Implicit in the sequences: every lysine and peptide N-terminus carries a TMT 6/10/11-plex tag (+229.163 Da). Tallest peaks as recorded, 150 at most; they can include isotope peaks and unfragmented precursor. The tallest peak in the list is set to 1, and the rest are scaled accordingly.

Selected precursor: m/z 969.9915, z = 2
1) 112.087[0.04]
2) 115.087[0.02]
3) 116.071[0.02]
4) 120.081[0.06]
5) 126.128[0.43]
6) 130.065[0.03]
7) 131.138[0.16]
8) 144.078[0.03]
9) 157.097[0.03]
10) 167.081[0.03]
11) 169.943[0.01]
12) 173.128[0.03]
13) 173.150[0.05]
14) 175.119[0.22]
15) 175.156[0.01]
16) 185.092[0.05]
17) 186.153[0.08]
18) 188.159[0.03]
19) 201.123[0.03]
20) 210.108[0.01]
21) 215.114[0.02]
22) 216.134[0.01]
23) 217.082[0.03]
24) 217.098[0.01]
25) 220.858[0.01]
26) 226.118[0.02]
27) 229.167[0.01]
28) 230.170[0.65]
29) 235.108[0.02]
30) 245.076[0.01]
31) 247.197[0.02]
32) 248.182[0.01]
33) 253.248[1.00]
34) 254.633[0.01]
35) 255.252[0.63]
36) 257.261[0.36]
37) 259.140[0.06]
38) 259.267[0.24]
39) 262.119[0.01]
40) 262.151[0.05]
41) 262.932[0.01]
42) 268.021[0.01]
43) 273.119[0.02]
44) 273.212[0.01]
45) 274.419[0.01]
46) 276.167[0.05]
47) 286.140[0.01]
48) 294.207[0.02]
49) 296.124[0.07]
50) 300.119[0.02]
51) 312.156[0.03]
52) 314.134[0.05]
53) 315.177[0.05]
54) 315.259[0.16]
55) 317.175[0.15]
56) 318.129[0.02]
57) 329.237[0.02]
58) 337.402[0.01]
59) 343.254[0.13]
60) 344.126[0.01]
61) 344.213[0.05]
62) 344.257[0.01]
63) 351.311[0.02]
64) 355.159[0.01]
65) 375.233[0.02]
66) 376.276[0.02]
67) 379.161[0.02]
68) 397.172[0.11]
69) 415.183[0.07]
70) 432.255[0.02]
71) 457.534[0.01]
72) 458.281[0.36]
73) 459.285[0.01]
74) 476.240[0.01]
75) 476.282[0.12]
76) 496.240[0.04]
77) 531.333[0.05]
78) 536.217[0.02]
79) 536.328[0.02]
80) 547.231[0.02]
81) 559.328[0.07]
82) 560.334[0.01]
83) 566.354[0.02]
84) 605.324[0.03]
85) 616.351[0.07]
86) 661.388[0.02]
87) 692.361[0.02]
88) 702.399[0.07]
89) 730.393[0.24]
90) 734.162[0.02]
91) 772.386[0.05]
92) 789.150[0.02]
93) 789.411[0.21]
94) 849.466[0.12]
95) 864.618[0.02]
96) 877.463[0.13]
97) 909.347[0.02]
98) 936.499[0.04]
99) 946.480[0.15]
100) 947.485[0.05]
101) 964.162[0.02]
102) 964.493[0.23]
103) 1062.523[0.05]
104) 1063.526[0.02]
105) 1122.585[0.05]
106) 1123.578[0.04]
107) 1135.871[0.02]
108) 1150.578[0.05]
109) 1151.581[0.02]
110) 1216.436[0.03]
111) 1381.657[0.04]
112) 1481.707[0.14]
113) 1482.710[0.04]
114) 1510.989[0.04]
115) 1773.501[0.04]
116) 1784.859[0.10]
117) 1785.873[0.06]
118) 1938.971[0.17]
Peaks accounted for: intact tag 230.170; reporter ion 126.128; b2 458.281; b5 730.393; b7 964.493; y1 175.119; y7 789.411; precursor 1938.971; reporter ion 131.138; a1 315.259; b7-18 946.480; y13 1481.707; b6 877.463; b1 343.254; a6 849.466; y4 476.282; b3 559.328; internal PSE-18 296.124; a5 702.399; b4 616.351; internal PSET 415.183; y2-17 259.140; Imm-F 120.081; internal PSE 314.134; y7-17 772.386; a8 1122.585; a3 531.333; b8 1150.578; y9 1062.523; b7-18 iso1 947.485; y2 276.167; a7 936.499; Imm-R-17 112.087; y13 iso1 1482.710; y5 605.324; internal SET-18 300.119; y3 375.233; b8 iso1 1151.581; y6 692.361; y9 iso1 1063.526; internal SET 318.129; internal TGN 273.119; b2 iso1 459.285; b3 iso1 560.334; b1 iso1 344.257
First choice: LDTGNFSWPSETVTR (prob. 99%)
Chemical formula: C83[13C]4H132N21[15N]O28; Precursor mass error: -0.1 ppm; Explained intensity: 53%; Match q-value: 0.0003; Source protein: 40S ribosomal protein S8 (KIW84_046117, A0A9D4XLY2); Residues: 61-75; Precursor neutral mass: 1937.968 Da

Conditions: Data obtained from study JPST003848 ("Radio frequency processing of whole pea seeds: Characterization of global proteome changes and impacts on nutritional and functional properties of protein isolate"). Biological source: Lathyrus oleraceus subsp. oleraceus. Protease used: trypsin. Run on Q Exactive.